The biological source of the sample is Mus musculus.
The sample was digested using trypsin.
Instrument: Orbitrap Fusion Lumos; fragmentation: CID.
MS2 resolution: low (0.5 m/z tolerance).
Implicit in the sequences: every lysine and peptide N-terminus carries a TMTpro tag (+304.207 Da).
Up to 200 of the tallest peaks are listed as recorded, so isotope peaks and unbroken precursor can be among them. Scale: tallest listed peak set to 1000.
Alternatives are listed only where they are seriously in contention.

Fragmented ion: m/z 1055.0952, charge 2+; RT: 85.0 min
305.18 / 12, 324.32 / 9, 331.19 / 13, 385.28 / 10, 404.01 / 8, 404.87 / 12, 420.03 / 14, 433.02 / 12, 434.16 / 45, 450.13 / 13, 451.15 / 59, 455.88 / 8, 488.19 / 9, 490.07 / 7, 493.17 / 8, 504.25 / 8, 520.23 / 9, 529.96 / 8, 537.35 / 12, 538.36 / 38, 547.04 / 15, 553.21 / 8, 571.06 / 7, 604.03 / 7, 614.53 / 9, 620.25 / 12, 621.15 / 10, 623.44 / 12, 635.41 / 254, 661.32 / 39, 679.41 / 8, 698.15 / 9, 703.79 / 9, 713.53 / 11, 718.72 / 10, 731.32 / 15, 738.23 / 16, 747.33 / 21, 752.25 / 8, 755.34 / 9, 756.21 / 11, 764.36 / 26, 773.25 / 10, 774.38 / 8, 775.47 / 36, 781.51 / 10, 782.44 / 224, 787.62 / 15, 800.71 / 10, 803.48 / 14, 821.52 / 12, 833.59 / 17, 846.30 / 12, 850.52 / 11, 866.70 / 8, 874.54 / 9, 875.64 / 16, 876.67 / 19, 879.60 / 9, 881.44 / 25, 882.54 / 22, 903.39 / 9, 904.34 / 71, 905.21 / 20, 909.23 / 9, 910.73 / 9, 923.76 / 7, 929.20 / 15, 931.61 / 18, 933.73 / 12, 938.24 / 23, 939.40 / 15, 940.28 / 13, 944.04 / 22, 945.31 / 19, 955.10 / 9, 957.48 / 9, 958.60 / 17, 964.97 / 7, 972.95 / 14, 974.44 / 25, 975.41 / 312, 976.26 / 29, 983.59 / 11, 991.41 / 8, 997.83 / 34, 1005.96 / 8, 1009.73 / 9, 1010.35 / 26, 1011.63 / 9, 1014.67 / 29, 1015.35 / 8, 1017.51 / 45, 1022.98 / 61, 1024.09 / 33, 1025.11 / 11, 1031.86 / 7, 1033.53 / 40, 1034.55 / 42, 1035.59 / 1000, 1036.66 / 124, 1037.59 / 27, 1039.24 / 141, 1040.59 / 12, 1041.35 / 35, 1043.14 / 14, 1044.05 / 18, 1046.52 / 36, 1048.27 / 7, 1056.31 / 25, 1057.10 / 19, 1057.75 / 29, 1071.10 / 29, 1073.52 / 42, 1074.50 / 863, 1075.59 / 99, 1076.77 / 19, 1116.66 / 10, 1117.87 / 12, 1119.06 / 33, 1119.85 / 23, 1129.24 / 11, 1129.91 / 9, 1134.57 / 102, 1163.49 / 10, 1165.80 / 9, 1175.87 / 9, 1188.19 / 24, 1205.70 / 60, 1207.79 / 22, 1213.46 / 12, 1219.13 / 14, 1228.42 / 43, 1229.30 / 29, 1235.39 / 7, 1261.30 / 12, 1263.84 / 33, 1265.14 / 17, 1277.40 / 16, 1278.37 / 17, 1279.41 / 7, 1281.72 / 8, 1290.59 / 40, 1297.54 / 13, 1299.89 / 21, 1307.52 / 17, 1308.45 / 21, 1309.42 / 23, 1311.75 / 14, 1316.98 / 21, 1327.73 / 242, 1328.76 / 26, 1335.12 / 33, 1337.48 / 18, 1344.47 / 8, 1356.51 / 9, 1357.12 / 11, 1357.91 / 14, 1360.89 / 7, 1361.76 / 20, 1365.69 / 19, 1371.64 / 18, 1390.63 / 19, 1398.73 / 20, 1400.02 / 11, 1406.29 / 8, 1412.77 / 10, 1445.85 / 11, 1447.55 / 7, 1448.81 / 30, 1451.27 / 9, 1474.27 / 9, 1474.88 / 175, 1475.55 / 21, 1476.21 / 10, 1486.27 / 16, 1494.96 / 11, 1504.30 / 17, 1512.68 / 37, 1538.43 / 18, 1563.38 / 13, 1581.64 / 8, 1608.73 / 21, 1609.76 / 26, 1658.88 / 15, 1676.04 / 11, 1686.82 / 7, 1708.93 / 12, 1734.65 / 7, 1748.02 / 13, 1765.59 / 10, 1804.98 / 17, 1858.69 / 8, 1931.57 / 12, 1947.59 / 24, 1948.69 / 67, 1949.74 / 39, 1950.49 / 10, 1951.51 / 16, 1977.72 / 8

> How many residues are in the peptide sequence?
Length: 15 residues.

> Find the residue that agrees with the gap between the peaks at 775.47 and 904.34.
Difference 128.87, in line with glutamate (E) (residue mass 129.04).

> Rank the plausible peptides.
ELNGGEAVPGVFPSK 0.99

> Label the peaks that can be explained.
434.16 b_1, 451.15 y_1, 538.36 y_2, 635.41 y_3, 661.32 b_3, 747.33 a_5, 764.36 y_4-18, 775.47 b_5, 782.44 y_4, 881.44 y_5, 904.34 b_6, 905.21 b_6 13C, 975.41 b_7, 976.26 b_7 13C, 1017.51 y_7-18, 1035.59 y_7, 1036.66 y_7 13C, 1074.50 b_8, 1075.59 b_8 13C, 1134.57 y_8, 1205.70 y_9, 1327.73 b_11, 1328.76 b_11 13C, 1448.81 y_12, 1474.88 b_12

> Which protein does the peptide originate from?
RNA polymerase II subunit A C-terminal domain phosphatase (Ctdp1, Q7TSG2), residues 384 to 398.